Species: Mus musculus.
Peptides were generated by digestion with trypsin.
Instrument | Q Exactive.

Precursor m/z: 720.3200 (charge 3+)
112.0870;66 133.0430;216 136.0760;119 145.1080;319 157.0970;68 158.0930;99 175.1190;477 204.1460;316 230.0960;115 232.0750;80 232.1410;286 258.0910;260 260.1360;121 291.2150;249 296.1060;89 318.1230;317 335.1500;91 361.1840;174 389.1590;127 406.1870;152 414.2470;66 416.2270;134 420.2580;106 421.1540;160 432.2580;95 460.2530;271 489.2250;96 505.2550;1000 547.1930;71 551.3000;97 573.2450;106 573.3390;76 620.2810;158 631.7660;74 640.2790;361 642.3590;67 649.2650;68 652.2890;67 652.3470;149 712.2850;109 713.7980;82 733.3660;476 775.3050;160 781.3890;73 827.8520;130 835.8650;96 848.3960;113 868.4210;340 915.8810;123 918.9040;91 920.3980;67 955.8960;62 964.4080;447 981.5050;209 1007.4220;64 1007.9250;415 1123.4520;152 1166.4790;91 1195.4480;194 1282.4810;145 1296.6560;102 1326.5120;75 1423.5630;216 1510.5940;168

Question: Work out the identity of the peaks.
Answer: 175.12 y1 +R, 335.15 y2 +C(+57.02), 406.19 y3 +A, 505.26 y4 +V, 620.28 y5 +D, 733.37 y6 +L, 848.40 y7 +D, 1123.45 y9 +DC(+57.02), 640.28 y10²⁺ +R, 835.87 y13²⁺ +YID, 915.88 y14²⁺ +C(+57.02), 964.41 y15²⁺ +P, 232.14 b1 +(+144.10)-S, 489.23 b3 +PC(+57.02), 652.29 b4 +Y, 713.80 b10²⁺, 827.85 b12²⁺ +LD, 158.09 y1-NH3, 318.12 y2-NH3, 389.16 y3-NH3, 631.77 y10-NH3²⁺, 955.90 y15-NH3²⁺, 204.15 a1, 230.10 int(PC(+57.02)-CO), 232.08 int(AC(+57.02)), 258.09 int(PC(+57.02)), 421.15 int(PC(+57.02)Y), 547.19 int(DRDC(+57.02)), 649.27 int(PC(+57.02)YID), 112.09 imm(R-NH3), 133.04 imm(C(cam)), 136.08 imm(Y), 145.11 whole tag

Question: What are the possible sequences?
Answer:
* (+144.10)-SPC(+57.02)YIDRDC(+57.02)DLDVAC(+57.02)R [99%]

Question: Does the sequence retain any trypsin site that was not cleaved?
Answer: n = 1; after R7.

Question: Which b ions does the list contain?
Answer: b1, b3, b4, b10 and b12.